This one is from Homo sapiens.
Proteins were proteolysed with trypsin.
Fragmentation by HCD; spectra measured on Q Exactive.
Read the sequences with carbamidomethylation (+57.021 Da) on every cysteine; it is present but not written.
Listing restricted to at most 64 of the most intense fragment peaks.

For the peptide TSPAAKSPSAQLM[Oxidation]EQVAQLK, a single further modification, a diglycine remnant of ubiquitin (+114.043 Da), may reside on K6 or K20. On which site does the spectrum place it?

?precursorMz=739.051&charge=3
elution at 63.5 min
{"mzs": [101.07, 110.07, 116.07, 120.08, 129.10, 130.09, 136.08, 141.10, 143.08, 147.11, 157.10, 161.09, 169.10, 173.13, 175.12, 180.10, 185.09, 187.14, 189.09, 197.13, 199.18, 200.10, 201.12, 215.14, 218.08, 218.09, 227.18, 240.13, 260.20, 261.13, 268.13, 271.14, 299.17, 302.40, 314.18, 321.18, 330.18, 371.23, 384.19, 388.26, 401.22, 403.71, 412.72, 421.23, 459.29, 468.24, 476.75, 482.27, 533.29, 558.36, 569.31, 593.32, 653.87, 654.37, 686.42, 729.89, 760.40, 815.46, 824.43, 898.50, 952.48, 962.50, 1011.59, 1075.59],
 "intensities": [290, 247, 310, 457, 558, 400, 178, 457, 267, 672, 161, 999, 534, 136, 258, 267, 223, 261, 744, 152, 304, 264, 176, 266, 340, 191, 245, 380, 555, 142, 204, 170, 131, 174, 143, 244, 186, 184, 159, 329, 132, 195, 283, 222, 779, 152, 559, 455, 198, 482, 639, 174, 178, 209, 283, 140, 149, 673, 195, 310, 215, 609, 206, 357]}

On the basis of y1 at 147.11, y4 at 459.29 and y7 at 815.46, the site that fits is K6, not K20. The modification lies on K6, hence TSPAAK[GG]SPSAQLM[Oxidation]EQVAQLK.

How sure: 99%
Annotated peaks: 101.07 = imm(Q), 129.10 = y1-H2O, 130.09 = y1-NH3, 147.11 = y1, 161.09 = a2, 189.09 = b2, 240.13 = PAA internal, 260.20 = y2, 268.13 = b3-H2O, 299.17 = QVA internal, 371.23 = y3-NH3, 384.19 = PSAQ internal, 388.26 = y3, 401.22 = AK[GG]S internal, 459.29 = y4, 482.27 = PAAK[GG] internal, 558.36 = y5, 569.31 = PAAK[GG]S internal, 593.32 = y10-H2O++, 686.42 = y6, 729.89 = y13++, 815.46 = y7, 898.50 = y8-CH4SO, 962.50 = y8, 1011.59 = y9-CH4SO, 1075.59 = y9